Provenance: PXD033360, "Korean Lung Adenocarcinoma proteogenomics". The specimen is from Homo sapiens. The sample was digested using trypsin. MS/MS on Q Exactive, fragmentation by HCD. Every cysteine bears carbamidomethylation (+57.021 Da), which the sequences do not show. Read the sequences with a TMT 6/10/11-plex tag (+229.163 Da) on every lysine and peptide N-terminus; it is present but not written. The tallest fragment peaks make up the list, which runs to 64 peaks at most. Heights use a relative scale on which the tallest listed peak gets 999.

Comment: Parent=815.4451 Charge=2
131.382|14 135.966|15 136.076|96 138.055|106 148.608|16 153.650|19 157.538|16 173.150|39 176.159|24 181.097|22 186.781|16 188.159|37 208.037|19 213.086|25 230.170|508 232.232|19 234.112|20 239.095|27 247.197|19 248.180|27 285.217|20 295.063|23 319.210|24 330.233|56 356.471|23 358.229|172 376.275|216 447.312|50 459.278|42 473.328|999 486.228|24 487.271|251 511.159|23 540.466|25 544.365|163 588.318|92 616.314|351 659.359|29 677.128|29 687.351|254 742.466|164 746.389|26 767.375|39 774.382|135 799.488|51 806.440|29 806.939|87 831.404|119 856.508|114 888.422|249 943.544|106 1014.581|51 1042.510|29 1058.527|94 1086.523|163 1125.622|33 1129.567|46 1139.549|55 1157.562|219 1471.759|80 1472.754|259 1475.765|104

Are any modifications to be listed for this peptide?
The answer is no.

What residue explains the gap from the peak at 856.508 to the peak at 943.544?
The interval measures 87.036 and matches serine (S), residue mass 87.032.

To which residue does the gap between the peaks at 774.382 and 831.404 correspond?
Taking the difference yields 57.022, in agreement with glycine (G), residue mass 57.021.

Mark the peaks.
m/z 376.28: y1
m/z 473.33: y2
m/z 544.37: y3
m/z 742.47: y5
m/z 799.49: y6
m/z 856.51: y7
m/z 943.54: y8
m/z 1014.58: y9
m/z 358.23: b1
m/z 487.27: b2
m/z 616.31: b3
m/z 687.35: b4
m/z 774.38: b5
m/z 831.40: b6
m/z 888.42: b7
m/z 1086.52: b9
m/z 1157.56: b10
m/z 1139.55: b10-H2O
m/z 330.23: a1
m/z 459.28: a2
m/z 588.32: a3
m/z 659.36: a4
m/z 746.39: a5
m/z 1058.53: a9
m/z 1129.57: a10
m/z 806.44: prec-H2O²⁺
m/z 806.94: prec-NH3²⁺
m/z 230.17: whole tag

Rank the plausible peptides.
* QEEASGGPTAPK: 0.99

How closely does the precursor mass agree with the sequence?
The deviation from the calculated m/z of 815.4460 is -1.2 ppm.

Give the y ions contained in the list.
y1, y2, y3, y5, y6, y7, y8 and y9.

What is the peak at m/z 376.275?
You are looking at y1 at m/z 376.275, which corresponds to the last residue (K), charge 1+.

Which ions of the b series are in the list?
b1, b2, b3, b4, b5, b6, b7, b9 and b10.